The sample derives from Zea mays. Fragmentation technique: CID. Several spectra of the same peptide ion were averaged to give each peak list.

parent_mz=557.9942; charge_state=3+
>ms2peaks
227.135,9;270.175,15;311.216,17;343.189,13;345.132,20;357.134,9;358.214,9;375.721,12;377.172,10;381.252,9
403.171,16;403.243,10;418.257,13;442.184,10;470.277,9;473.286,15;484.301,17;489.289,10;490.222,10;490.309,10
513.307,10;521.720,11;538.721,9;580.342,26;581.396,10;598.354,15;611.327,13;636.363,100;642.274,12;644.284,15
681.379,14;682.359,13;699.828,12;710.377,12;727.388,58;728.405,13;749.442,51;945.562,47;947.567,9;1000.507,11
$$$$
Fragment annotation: 418.257 [y4], 489.289 [y5 +A], 636.363 [y6 +F], 749.442 [y7 +L], 945.562 [y9 +PV], 473.286 [y9(2+)], 598.354 [b6], 727.388 [b7 +E], 580.342 [b6-H2O], 270.175 [int GLV], 343.189 [int AASI], 345.132 [int SQE], 377.172 [int FAAS], 442.184 [int SQEP]
Best match: IGLVSQEPVLFAASIK
P(correct): 0.90
Alternative assignments: none close
PTMs: none
Elemental formula: C78H130N18O22
Monoisotopic mass: 1670.9607 Da
Explained intensity: 57%
Backbone bonds with an ion: 6 of 15